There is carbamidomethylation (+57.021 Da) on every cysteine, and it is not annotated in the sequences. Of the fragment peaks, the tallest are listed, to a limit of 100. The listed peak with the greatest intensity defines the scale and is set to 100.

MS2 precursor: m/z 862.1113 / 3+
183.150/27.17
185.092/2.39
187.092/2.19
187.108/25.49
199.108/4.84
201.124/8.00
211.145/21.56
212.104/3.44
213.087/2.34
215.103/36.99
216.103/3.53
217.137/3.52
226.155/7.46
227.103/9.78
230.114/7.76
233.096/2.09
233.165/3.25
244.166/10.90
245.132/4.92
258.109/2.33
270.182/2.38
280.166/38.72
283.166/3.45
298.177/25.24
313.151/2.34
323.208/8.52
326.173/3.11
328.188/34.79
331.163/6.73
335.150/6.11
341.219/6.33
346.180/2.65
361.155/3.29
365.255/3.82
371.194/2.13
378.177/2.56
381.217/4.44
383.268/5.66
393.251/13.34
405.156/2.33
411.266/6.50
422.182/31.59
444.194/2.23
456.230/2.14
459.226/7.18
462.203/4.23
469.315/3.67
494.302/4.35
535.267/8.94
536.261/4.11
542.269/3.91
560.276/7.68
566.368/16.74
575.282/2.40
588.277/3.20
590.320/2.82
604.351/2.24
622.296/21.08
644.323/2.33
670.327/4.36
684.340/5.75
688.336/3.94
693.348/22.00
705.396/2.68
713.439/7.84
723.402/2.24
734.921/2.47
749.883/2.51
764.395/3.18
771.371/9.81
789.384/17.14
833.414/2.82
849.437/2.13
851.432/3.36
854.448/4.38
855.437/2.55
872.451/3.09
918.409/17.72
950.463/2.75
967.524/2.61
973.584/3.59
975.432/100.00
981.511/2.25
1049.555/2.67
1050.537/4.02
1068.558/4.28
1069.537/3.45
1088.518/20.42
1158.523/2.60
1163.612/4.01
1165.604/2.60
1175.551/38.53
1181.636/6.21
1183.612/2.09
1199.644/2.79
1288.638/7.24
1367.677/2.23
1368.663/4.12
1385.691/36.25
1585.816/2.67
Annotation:
975.432	y9
280.166	PLS-H2O internal
1175.551	y11
422.182	y3
298.177	PLS internal
622.296	y5
1088.518	y10
918.409	y8
535.267	y4
201.124	a2
331.163	TQT internal
335.150	y2
684.340	b6-H2O
462.203	MTQT internal
361.155	MTQ internal
588.277	y11^2
346.180	LMT internal
1158.523	y11-NH3
313.151	TQT-H2O internal
405.156	y3-NH3
Candidates, best first:
- DILMTQTPLSLPVSLGD[Dehydrated]QASISCR: 0.40
Neutral mass: 2583.312 Da

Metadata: Digestion enzyme: trypsin. Spectra were recorded on Q Exactive HF using HCD fragmentation.